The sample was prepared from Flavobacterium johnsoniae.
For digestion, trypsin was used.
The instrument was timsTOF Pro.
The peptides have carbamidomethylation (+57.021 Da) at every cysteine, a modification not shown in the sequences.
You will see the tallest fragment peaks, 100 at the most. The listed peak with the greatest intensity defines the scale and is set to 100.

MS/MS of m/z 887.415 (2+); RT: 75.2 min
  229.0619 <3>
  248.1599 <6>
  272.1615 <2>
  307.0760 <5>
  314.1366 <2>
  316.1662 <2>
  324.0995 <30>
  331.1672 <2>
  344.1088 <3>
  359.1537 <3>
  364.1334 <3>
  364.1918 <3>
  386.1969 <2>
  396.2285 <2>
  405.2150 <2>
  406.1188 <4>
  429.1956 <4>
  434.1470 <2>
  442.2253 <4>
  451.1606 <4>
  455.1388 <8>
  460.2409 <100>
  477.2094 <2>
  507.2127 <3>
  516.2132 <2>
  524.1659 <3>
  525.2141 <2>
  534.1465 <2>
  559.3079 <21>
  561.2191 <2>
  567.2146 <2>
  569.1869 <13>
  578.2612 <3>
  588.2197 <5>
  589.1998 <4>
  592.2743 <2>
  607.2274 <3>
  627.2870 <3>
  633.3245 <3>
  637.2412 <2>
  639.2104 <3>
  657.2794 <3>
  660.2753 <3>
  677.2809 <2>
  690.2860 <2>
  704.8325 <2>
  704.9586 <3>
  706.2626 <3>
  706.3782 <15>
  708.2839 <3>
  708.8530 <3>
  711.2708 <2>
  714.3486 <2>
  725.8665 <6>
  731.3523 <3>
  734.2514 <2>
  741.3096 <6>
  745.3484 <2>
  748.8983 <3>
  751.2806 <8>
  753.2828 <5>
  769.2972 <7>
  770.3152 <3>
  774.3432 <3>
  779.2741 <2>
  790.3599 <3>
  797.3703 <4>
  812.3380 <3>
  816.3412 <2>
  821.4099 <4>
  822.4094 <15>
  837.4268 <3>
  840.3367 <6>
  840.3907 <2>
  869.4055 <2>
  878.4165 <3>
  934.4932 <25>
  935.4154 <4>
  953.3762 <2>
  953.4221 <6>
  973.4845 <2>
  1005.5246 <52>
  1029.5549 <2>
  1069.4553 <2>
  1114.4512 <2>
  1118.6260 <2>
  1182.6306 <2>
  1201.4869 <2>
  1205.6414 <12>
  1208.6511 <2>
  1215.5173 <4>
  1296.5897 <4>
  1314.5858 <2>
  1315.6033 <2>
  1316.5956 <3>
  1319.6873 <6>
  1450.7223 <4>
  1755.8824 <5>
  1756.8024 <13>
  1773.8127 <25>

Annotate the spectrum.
{"248.1599": "y2", "272.1615": "internal SIA", "314.1366": "internal PDT", "324.0995": "b2", "406.1188": "internal CMN", "442.2253": "y4-H2O", "455.1388": "b3", "460.2409": "y4", "559.3079": "y5", "569.1869": "b4", "706.3782": "y6", "725.8665": "y13 2+", "741.3096": "a6", "769.2972": "b6", "797.3703": "y14-NH3 2+", "812.3380": "a7", "821.4099": "y7", "840.3367": "b7", "878.4165": "precursor-H2O 2+", "934.4932": "y8", "935.4154": "b8-H2O", "953.4221": "b8", "1005.5246": "y9", "1205.6414": "y11", "1215.5173": "b10", "1296.5897": "b11-H2O", "1314.5858": "b11", "1319.6873": "y12", "1450.7223": "y13", "1773.8127": "precursor"}

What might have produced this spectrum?
YCMNSIALDFVPDTK
Probability: 99%

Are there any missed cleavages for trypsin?
Zero missed sites.

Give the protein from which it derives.
peptide-methionine (R)-S-oxide reductase (SAMN05444388_103255, A0A1M5KXT2), residues 170 to 184.